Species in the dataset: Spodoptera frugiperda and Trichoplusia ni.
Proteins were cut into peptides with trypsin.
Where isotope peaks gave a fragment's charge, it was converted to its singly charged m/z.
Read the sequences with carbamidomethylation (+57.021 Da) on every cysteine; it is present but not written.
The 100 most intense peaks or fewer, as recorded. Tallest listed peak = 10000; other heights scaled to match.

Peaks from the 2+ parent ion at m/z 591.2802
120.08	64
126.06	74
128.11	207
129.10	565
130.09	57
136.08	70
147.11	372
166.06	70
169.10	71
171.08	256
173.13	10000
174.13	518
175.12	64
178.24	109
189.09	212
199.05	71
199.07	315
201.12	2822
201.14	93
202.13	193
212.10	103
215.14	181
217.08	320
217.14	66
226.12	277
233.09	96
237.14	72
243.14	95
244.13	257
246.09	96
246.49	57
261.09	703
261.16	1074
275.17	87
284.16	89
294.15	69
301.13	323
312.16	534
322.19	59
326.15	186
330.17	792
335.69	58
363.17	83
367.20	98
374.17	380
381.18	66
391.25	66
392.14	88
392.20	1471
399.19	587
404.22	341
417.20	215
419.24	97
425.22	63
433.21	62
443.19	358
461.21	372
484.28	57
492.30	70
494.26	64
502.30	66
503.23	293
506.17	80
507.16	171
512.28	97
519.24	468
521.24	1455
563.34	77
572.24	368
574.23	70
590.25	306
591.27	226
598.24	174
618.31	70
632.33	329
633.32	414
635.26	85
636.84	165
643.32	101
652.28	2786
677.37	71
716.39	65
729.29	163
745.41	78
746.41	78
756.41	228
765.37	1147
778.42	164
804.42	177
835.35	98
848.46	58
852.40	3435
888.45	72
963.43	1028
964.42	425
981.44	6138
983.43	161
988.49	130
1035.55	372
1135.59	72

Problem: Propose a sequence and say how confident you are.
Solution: SIESIMEMNK - 99%

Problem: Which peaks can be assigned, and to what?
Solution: y1 +K = 147.11, y2 +N = 261.16, y3 +M = 392.20, y4 +E = 521.24, y5 +M = 652.28, y6 +I = 765.37, y7 +S = 852.40, y8 +E = 981.44, b2 +SI = 201.12, b3 +E = 330.17, b4 +S = 417.20, y1-H2O = 129.10, y1-NH3 = 130.09, y2-NH3 = 244.13, y4-H2O = 503.23, y5-NH3 = 635.26, y8-H2O = 963.43, y8-NH3 = 964.42, b3-H2O = 312.16, b4-H2O = 399.19, b5-H2O = 512.28, a2 = 173.13, internal ES-CO = 189.09, internal ES-H2O = 199.07, internal IE-CO = 215.14, internal ES = 217.08, internal ME-CO = 233.09, internal IE = 243.14, internal MN = 246.09, internal ME = 261.09, internal IME = 374.17, internal ESIM = 461.21, internal MEMN = 506.17, a2 isotope = 174.13, b2 isotope = 202.13

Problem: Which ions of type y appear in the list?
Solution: y1, y2, y3, y4, y5, y6, y7 and y8.

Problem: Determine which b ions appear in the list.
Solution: b2, b3 and b4.

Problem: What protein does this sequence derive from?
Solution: Disks large 1 tumor suppressor protein isoform X1 (LOC118282114, A0A9R0DKV8, Spodoptera frugiperda), residues 824 to 833 (not unique: other genes encoding it, 2).

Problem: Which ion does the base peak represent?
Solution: The signal at m/z 173.13 is annotated a2: the first 2 residues (SI), charge 1+, minus CO.